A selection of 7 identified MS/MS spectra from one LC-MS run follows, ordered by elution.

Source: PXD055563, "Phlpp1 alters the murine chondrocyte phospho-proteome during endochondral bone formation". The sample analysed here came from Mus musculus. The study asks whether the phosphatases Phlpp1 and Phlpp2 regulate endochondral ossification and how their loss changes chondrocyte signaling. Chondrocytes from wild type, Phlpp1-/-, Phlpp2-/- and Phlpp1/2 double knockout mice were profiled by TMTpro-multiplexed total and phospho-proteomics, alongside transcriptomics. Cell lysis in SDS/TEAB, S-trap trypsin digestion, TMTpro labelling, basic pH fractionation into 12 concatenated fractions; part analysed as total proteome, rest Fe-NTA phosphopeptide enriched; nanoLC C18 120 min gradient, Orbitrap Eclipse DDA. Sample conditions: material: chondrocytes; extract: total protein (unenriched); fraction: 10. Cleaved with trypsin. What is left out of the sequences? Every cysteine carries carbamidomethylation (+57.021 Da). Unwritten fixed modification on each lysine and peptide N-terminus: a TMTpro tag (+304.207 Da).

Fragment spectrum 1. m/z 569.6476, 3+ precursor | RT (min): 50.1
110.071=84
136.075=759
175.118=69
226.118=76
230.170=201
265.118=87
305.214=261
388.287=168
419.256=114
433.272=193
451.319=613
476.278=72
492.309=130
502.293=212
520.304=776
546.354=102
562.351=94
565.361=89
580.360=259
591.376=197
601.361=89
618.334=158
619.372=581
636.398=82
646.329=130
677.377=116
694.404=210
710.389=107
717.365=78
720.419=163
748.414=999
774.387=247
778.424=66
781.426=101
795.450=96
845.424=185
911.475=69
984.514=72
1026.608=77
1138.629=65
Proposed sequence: GGTVEYTNEK at M+1 [99%]
Share of listed intensity explained: 71%
Fragment assignments: 136.075 is immonium Y, 265.118 is int(YT), 305.214 is cleaved tag, 419.256 is b2+, 451.319 is y1+, 492.309 is a3+, 502.293 is b3-H2O+, 520.304 is b3+, 562.351 is y2-H2O+, 580.360 is y2+, 591.376 is a4+, 601.361 is b4-H2O+, 619.372 is b4+, 677.377 is y3-NH3+, 694.404 is y3+, 720.419 is a5+, 748.414 is b5+, 778.424 is y4-NH3+, 795.450 is y4+, 911.475 is b6+

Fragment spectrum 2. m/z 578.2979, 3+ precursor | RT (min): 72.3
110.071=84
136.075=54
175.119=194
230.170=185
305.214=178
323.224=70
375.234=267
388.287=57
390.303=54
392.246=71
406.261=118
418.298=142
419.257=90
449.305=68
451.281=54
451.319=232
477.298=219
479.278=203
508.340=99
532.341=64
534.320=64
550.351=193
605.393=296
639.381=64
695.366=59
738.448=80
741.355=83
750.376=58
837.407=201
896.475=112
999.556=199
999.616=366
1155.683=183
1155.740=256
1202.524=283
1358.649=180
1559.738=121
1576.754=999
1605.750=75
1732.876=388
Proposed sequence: NIQVDSPYDISR plus a sodium ion in place of a proton (+21.982 Da), site not determined [90%]
Organism: Mus musculus
Fragment assignments: 136.075 is immonium Y, 175.119 is y1+, 305.214 is cleaved tag, 375.234 is y3+, 419.257 is b1+, 532.341 is b2+, 750.376 is y6+, 837.407 is y7+, 896.475 is b5+, 1358.649 is b9+, 1732.876 is p+

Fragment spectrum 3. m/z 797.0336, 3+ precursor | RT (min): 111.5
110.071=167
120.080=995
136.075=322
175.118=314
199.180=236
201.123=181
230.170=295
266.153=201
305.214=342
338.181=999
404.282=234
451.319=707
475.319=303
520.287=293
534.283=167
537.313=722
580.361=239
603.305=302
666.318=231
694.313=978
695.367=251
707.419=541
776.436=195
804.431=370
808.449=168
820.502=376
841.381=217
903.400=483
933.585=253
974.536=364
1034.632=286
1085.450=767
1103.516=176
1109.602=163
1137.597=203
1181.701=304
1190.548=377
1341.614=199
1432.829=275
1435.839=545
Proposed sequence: GDGCFEDISSITMFADYR at M+1 [99%]
Share of listed intensity explained: 43%
Organism: Mus musculus
Fragment assignments: 120.080 is immonium F, 136.075 is immonium Y, 175.118 is y1+, 305.214 is cleaved tag, 338.181 is y2+, 534.283 is b3+, 666.318 is a4+, 694.313 is b4+, 841.381 is b5+, 903.400 is y7+, 1085.450 is b7+, 1103.516 is y9+, 1190.548 is y10+

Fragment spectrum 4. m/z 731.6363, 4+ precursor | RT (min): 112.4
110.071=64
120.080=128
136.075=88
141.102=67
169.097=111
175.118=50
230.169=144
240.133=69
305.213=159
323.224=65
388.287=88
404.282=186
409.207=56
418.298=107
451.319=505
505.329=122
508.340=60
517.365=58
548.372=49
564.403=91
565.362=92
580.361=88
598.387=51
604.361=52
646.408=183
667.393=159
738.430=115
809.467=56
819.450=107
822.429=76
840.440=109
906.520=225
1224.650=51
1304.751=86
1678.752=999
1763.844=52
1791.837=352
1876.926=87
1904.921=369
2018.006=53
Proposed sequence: VYEGSILEADCDILIPAASEK plus a sodium ion in place of a proton (+21.982 Da), site not determined [90%]
Organism: Mus musculus
Fragment assignments: 136.075 is immonium Y, 141.102 is int(PA-CO), 169.097 is int(PA), 240.133 is int(PAA), 305.213 is cleaved tag, 404.282 is b1+, 451.319 is y1+, 580.361 is y2+, 667.393 is y3+, 738.430 is y4+, 809.467 is y5+, 822.429 is b5-H2O+, 840.440 is b5+, 906.520 is y6+, 1678.752 is b12+, 1763.844 is a13+, 1791.837 is b13+, 1876.926 is a14+, 1904.921 is b14+, 2018.006 is b15+

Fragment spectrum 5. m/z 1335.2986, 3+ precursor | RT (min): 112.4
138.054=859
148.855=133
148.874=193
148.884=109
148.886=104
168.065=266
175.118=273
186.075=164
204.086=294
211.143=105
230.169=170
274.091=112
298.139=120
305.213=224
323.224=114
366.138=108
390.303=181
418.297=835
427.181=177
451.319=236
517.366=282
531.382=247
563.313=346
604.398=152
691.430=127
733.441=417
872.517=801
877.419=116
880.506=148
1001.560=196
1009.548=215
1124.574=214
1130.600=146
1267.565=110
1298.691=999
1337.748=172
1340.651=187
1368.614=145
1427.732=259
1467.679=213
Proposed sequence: LISDFEDTDGEGGAYTDNELEEPAEEPLVSSITR at M+1 [90%]
Share of listed intensity explained: 59%
Organism: Mus musculus
Fragment assignments: 175.118 is y1+, 211.143 is int(PL), 298.139 is int(EPA), 305.213 is cleaved tag, 390.303 is a1+, 418.297 is b1+, 427.181 is int(EEPA), 531.382 is b2+, 563.313 is y5+, 733.441 is b4+, 872.517 is y8+, 880.506 is b5+, 1001.560 is y9+, 1009.548 is b6+, 1124.574 is b7+, 1130.600 is y10+, 1298.691 is y12+, 1340.651 is b9+, 1427.732 is y13+

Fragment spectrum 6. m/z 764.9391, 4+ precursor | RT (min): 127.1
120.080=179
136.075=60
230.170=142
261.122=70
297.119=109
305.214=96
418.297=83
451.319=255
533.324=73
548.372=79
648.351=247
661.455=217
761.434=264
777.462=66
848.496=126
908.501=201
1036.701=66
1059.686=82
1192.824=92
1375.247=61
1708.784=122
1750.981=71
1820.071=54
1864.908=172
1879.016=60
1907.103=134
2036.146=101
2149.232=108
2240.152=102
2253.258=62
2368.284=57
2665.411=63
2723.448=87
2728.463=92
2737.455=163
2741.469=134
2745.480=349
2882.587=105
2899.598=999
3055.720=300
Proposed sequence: LDDLFLESFEITDVKPLK and a sodium ion in place of a proton (+21.982 Da), position not fixed by the fragments [90%]
Organism: Mus musculus
Fragment assignments: 120.080 is immonium F, 305.214 is cleaved tag, 418.297 is b1+, 451.319 is y1+, 533.324 is b2+, 648.351 is b3+, 661.455 is y3+, 761.434 is b4+, 908.501 is b5+, 1192.824 is y5+, 1820.071 is y10+, 1864.908 is b13+, 1907.103 is y11+, 2036.146 is y12+, 2149.232 is y13+

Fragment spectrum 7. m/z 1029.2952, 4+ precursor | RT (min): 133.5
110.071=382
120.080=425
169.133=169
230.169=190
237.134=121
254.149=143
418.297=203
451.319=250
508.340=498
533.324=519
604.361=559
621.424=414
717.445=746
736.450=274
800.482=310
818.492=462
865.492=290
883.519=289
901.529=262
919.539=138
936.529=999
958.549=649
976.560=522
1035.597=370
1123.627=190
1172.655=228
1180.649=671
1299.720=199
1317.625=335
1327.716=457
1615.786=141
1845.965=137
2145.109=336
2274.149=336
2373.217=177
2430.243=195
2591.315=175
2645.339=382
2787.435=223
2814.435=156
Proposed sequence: LDALTTGFGFPVGAATLADEVGVDVAQHVAEDLGK and a sodium ion in place of a proton (+21.982 Da), position not fixed by the fragments [90%]
Organism: Mus musculus
Fragment assignments: 110.071 is immonium H, 120.080 is immonium F, 237.134 is int(HV), 254.149 is int(PVG), 418.297 is b1+, 451.319 is y1+, 508.340 is y2+, 533.324 is b2+, 604.361 is b3+, 621.424 is y3+, 717.445 is b4+, 736.450 is y4+, 800.482 is b5-H2O+, 818.492 is b5+, 865.492 is y5+, 901.529 is b6-H2O+, 919.539 is b6+, 936.529 is y6+, 958.549 is b7-H2O+, 976.560 is b7+, 1035.597 is y7+, 1123.627 is b8+, 1172.655 is y8+, 1180.649 is b9+, 1299.720 is a10+, 1327.716 is b10+, 2145.109 is b19+, 2274.149 is b20+, 2373.217 is b21+, 2430.243 is b22+, 2591.315 is y23+, 2787.435 is y25+, 2814.435 is b26+